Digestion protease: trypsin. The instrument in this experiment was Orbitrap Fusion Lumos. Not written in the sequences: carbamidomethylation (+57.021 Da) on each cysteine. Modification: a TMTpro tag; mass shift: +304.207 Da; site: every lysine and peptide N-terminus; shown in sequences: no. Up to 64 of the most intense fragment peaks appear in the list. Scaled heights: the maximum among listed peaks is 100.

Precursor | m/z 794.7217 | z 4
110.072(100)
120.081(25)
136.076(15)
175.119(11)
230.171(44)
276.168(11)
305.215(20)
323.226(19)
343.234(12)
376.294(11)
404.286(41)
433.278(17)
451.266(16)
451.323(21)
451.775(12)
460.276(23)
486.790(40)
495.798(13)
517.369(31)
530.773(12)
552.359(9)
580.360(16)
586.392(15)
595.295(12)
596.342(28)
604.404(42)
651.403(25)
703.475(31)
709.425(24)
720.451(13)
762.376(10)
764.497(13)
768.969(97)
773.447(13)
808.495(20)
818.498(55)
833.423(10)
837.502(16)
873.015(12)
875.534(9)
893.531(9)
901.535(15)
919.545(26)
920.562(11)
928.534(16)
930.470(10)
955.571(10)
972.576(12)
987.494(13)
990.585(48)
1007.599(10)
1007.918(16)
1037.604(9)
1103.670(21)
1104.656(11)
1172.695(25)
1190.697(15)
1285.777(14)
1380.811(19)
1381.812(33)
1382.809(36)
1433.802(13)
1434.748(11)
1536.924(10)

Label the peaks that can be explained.
451.323 is y1 +K | 580.360 is y2 +E | 651.403 is y3 +A | 764.497 is y4 +L | 893.531 is y5 +E | 720.451 is y7²⁺ +NK | 1536.924 is y8 +P | 768.969 is y8²⁺ | 837.502 is y9²⁺ +H | 873.015 is y10²⁺ +A | 404.286 is b1 +V | 517.369 is b2 +L | 604.404 is b3 +S | 703.475 is b4 +V | 818.498 is b5 +D | 919.545 is b6 +T | 990.585 is b7 +A | 1103.670 is b8 +L | 1190.697 is b9 +S | 928.534 is y11-NH3²⁺ | 586.392 is b3-H2O | 901.535 is b6-H2O | 972.576 is b7-H2O | 1172.695 is b9-H2O | 1285.777 is b10-H2O | 376.294 is a1 | 773.447 is int. PNKE | 110.072 is immonium H | 305.215 is intact tag

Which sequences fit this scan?
VLSVDTALSIQAHPNKELAEK - 99%